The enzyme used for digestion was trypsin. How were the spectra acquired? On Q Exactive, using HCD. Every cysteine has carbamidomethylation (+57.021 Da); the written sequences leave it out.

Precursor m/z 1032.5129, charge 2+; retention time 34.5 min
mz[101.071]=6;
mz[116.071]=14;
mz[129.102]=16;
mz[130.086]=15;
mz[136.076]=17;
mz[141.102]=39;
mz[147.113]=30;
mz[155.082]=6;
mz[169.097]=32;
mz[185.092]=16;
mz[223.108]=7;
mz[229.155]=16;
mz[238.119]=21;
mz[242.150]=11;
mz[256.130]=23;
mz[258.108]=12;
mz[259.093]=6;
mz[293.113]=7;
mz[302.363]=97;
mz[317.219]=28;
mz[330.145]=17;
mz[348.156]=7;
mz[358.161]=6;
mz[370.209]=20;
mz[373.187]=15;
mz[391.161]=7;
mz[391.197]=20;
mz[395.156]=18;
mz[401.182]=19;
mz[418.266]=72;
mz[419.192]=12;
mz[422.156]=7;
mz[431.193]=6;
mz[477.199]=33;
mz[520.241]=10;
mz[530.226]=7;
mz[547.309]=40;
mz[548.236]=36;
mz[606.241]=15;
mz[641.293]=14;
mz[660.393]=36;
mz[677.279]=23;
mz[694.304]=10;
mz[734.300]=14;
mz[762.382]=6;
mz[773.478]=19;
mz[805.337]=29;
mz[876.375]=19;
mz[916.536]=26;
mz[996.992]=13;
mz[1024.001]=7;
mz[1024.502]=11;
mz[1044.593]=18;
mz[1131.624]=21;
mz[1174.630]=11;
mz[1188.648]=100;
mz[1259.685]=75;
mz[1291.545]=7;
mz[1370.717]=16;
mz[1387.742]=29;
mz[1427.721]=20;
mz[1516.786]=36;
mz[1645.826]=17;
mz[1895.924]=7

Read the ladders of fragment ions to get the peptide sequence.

Charge 2+ and m/z 1032.5129 put the neutral mass of the precursor at 2063.011 Da.

y series | from C-terminus | start H2O + H+ (19.018):
y1 147.113: +128.095 = K
y3 317.219: +170.106 = a gap that could be A + V, or G + L/I
y4 418.266: +101.047 = T
y5 547.309: +129.043 = E
y6 660.393: +113.084 = L/I
y7 773.478: +113.085 = L/I
y8 916.536: +143.058 = E(+14.02)
y9 1044.593: +128.057 = Q
y10 1131.624: +87.031 = S
y11 1188.648: +57.024 = G
y12 1259.685: +71.037 = A
y13 1387.742: +128.057 = Q
y14 1516.786: +129.044 = E
y15 1645.826: +129.040 = E
y17 1895.924: +250.098 = a gap that could be S + Y
From the last y ion to the whole peptide (MH+): 168.09 = a gap that could be A + P

b series, reading in from the N-terminus, initial value a proton (1.007):
b2 169.097: +168.090 = a gap that could be A + P
b3 256.130: +87.033 = S
b4 419.192: +163.062 = Y
b5 548.236: +129.044 = E
b6 677.279: +129.043 = E
b7 805.337: +128.058 = Q
b8 876.375: +71.038 = A
b(n) 1291.545: +415.170 = an open gap

The steps fix <gap 168.090>SYEEQAGSQE[Methyl]LLET<gap 170.106>K, where a mass stands for residues that they leave open. I and L are not distinguished.

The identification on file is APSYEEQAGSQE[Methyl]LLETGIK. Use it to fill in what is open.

The gap of 168.090 is AP, calculated 168.090.
The gap of 170.106 is GI, calculated 170.106.
Peptide mass: 2063.006 Da (calculated).

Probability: 90%
Assignments:
101.07  Imm-Q
129.10  y1-H2O
130.09  y1-NH3
136.08  Imm-Y
141.10  a2
147.11  y1
169.10  b2
185.09  internal PS
238.12  b3-H2O
256.13  b3
258.11  internal EQ
259.09  internal EE
293.11  internal YE
317.22  y3
330.15  internal PSY-H2O
348.16  internal PSY
391.20  a4
401.18  b4-H2O
418.27  y4
419.19  b4
422.16  internal YEE
477.20  internal PSYE
520.24  a5
530.23  b5-H2O
547.31  y5
548.24  b5
606.24  internal PSYEE
660.39  y6
677.28  b6
734.30  internal PSYEEQ
773.48  y7
805.34  b7
876.38  b8
916.54  y8
996.99  y18 2+
1024.00  prec-NH3 2+
1024.50  prec-NH3 2+ iso1
1044.59  y9
1131.62  y10
1188.65  y11
1259.69  y12
1291.55  b12
1370.72  y13-NH3
1387.74  y13
1516.79  y14
1645.83  y15
1895.92  y17